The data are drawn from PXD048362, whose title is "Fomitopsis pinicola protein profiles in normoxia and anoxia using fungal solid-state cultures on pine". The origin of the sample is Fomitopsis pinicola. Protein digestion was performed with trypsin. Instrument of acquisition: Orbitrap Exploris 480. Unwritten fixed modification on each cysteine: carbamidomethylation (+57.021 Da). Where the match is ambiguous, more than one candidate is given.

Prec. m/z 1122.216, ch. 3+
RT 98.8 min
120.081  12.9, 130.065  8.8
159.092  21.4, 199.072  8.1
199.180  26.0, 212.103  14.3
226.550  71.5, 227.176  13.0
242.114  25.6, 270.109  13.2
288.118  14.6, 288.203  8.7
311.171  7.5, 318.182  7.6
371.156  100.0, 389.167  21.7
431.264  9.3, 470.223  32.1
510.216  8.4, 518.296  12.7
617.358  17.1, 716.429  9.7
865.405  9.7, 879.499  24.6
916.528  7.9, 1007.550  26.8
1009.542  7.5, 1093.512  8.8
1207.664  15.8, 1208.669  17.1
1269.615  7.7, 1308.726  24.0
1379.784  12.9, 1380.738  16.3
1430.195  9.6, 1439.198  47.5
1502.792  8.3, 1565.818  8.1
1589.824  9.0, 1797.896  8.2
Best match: YGIDAVNVGDEGGFAPNVSGAEESLELLTEAIK
Confidence: 0.60
Assignments: 120.081 = F immonium | 916.528 = y8 | 1502.792 = y14 | 1589.824 = y15
Looks chimeric with: IIFGLMNEPHDLTVSEWATSLQYVVTELR [z=3] - 227.176 = b2 | 288.203 = y2 | 431.264 = b4 | 518.296 = y4 | 617.358 = y5 | 716.429 = y6 | 879.499 = y7 | 1007.550 = y8 | 1207.664 = y10